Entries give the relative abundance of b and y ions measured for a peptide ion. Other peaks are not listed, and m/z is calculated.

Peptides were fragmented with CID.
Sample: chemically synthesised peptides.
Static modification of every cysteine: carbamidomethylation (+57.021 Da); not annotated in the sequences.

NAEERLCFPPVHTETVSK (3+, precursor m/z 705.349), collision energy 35
234.145 4 y2
282.155 1 y5^2+
315.130 6 b3
333.213 2 y3
357.182 13 b6^2+
401.209 10 y7^2+
434.261 9 y4
437.198 8 b7^2+
444.173 6 b4
499.269 13 y9^2+
547.796 100 y10^2+
559.258 21 b9^2+
563.304 20 y5
600.274 20 b5
607.785 14 b10^2+
621.330 11 y11^2+
657.319 11 b11^2+
664.351 19 y6
701.345 1 y12^2+
713.358 5 b6
725.848 14 b12^2+
776.372 14 b13^2+
801.410 28 y7
835.938 11 y14^2+
840.894 9 b14^2+
873.388 14 b7
891.417 15 b15^2+
900.459 27 y15^2+
900.479 27 y8
940.952 5 b16^2+
997.531 26 y9
1020.457 59 b8
1094.584 26 y10
1117.510 2 b9
1241.652 1 y11
1313.631 11 b11
1401.683 1 y12
1450.690 1 b12

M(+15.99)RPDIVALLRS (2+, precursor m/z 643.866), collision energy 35
262.151 2 y2
280.182 1 y5^2+
304.144 7 b2
315.157 1 b5^2+
375.235 3 y3
386.258 1 y7^2+
400.210 4 b7^2+
401.197 3 b3
456.752 3 b8^2+
488.319 6 y4
492.298 7 y9^2+
513.294 9 b9^2+
516.224 47 b4
559.356 54 y5
570.348 9 y10^2+
591.345 58 b10^2+
629.308 11 b5
658.425 12 y6
728.376 7 b6
771.509 100 y7
799.413 13 b7
886.536 3 y8
912.497 15 b8
983.588 79 y9
1025.581 5 b9
1181.682 1 b10

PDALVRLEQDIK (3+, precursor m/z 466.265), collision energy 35
147.113 5 y1
213.087 8 b2
252.145 1 y4^2+
260.197 54 y2
284.124 7 b3
316.666 1 y5^2+
326.692 1 b6^2+
373.208 1 y6^2+
375.224 1 y3
383.235 1 b7^2+
397.208 5 b4
447.756 5 b8^2+
451.259 2 y7^2+
496.277 3 b5
500.793 7 y8^2+
503.282 2 y4
511.785 3 b9^2+
557.335 7 y9^2+
569.299 100 b10^2+
592.854 44 y10^2+
625.841 1 b11^2+
632.325 1 y5
650.367 41 y11^2+
652.378 2 b6
745.409 1 y6
765.462 1 b7
894.504 3 b8
901.510 1 y7
1022.563 1 b9
1137.590 1 b10

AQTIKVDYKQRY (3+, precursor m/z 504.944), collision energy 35
182.081 1 y1
200.103 3 b2
233.624 1 y3^2+
271.668 1 b5^2+
297.672 3 y4^2+
301.151 1 b3
321.203 1 b6^2+
338.182 1 y2
379.203 100 y5^2+
414.235 1 b4
436.717 1 y6^2+
460.248 1 b8^2+
466.241 10 y3
486.251 1 y7^2+
524.295 1 b9^2+
542.330 1 b5
550.298 3 y8^2+
588.325 1 b10^2+
594.336 2 y4
606.840 10 y9^2+
641.398 1 b6
657.364 33 y10^2+
721.394 2 y11^2+
756.425 30 b7
757.399 13 y5
872.426 1 y6
919.488 1 b8
971.495 1 y7
1047.583 1 b9
1099.589 1 y8
1212.674 1 y9

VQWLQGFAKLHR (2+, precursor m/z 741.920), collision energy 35
228.134 9 b2
312.178 12 y2
386.235 1 y6^2+
414.214 28 b3
425.262 22 y3
478.775 6 y8^2+
527.298 10 b4
535.317 9 y9^2+
553.357 18 y4
586.335 1 b10^2+
624.394 23 y5
628.357 100 y10^2+
654.864 2 b11^2+
655.356 5 b5
692.386 14 y11^2+
712.378 9 b6
771.462 12 y6
828.484 73 y7
859.446 5 b7
930.483 6 b8
956.542 63 y8
1058.578 3 b9
1069.626 32 y9
1171.662 12 b10
1255.706 26 y10
1308.721 18 b11
1383.764 1 y11

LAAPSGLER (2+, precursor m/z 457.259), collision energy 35
175.119 1 y1
185.128 43 b2
256.166 36 b3
281.153 1 y5^2+
304.162 1 y2
329.680 39 y6^2+
353.218 1 b4
365.198 98 y7^2+
400.717 1 y8^2+
417.246 1 y3
440.250 2 b5
474.267 3 y4
497.272 1 b6
561.299 4 y5
610.356 1 b7
658.352 100 y6
729.389 55 y7
739.398 1 b8
800.426 5 y8

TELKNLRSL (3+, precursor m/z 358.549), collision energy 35
132.102 2 y1
188.121 1 y3^2+
219.134 1 y2
231.098 15 b2
236.642 1 b4^2+
244.663 1 y4^2+
293.663 1 b5^2+
301.685 3 y5^2+
344.182 2 b3
350.205 4 b6^2+
365.732 3 y6^2+
375.235 3 y3
422.274 100 y7^2+
428.256 3 b7^2+
472.277 2 b4
486.795 20 y8^2+
488.319 4 y4
586.320 5 b5
602.362 4 y5
730.457 1 y6

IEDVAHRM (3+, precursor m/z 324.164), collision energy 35
150.058 1 y1
222.113 2 y3^2+
243.134 9 b2
257.631 3 y4^2+
306.159 20 y2
307.166 9 y5^2+
333.166 1 b6^2+
358.161 2 b3
364.679 53 y6^2+
411.217 1 b7^2+
429.200 100 y7^2+
443.218 4 y3
457.229 1 b4
514.255 4 y4
528.266 1 b5
613.324 1 y5
665.325 1 b6
728.351 1 y6

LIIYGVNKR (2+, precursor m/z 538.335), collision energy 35
175.119 2 y1
227.175 29 b2
287.177 2 y5^2+
303.214 2 y2
340.259 12 b3
368.709 13 y6^2+
417.257 8 y3
425.251 100 y7^2+
481.793 15 y8^2+
503.323 5 b4
516.325 8 y4
560.344 1 b5
573.347 51 y5
659.413 2 b6
736.410 66 y6
773.456 1 b7
849.494 60 y7
901.551 1 b8
962.578 1 y8